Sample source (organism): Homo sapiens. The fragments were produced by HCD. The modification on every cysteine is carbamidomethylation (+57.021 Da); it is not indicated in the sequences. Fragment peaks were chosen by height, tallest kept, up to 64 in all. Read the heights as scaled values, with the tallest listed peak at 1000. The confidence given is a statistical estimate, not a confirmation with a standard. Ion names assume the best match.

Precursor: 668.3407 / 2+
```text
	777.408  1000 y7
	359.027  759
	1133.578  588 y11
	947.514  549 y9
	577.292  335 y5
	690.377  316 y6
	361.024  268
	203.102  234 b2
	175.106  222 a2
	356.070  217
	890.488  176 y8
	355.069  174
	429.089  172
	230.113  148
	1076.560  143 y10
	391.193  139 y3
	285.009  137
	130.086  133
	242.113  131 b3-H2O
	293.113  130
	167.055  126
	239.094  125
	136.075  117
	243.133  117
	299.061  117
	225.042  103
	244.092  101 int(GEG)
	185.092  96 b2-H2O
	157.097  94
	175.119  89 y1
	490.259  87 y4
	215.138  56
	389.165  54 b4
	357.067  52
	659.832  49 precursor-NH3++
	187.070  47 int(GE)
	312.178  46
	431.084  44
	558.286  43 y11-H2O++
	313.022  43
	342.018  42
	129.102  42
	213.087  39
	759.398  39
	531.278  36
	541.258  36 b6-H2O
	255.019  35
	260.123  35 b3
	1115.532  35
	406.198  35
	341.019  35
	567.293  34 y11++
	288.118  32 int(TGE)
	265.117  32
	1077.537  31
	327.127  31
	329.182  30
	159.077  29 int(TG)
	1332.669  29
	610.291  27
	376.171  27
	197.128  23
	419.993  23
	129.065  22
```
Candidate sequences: {"TTGEGLSLSVSER": 0.99}
Mods: none
Chemical formula: C54H94N16O23
Share of listed intensity explained: 55%
Cleavages seen: 10 of 12
Stretches of unproven order: S11-E12